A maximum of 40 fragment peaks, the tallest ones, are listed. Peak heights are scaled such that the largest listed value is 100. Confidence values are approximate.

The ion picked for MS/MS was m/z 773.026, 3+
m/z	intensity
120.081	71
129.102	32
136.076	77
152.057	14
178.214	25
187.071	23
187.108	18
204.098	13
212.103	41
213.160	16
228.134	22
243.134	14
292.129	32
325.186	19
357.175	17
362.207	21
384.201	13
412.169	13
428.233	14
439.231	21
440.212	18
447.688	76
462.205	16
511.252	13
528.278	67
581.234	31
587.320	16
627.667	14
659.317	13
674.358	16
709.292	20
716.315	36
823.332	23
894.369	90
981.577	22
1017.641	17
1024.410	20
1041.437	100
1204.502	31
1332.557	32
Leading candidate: HDEAQQNAFYQVLNMPNLNA
Reliability: 0.99
Formula: C100H149N29O33S | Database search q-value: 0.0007 | From protein: Immunoglobulin G-binding protein A (spa, P38507) | Species: Staphylococcus aureus
Identified fragments: 204.098 is y2 +NA; 528.278 is y5 +PNL; 659.317 is y6 +M; 581.234 is b5; 709.292 is b6 +Q; 823.332 is b7 +N; 412.169 is b7^2; 894.369 is b8 +A; 447.688 is b8^2; 1041.437 is b9 +F; 1204.502 is b10 +Y; 1332.557 is b11 +Q; 716.315 is b12^2 +V; 187.071 is y2-NH3; 511.252 is y5-NH3; 1024.410 is b9-NH3; 212.103 is internal PN; 213.160 is internal VL; 228.134 is internal QV; 292.129 is internal YQ; 325.186 is internal PNL; 439.231 is internal PNLN; 120.081 is immonium F; 136.076 is immonium Y

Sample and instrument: Species of origin: Homo sapiens. Recorded for this sample: extract: HLA-I bound peptides (immunoprecipitation). Peptides analyzed as is, no protease digest. Peptides were fragmented with HCD and the spectra were recorded on Orbitrap Fusion Lumos.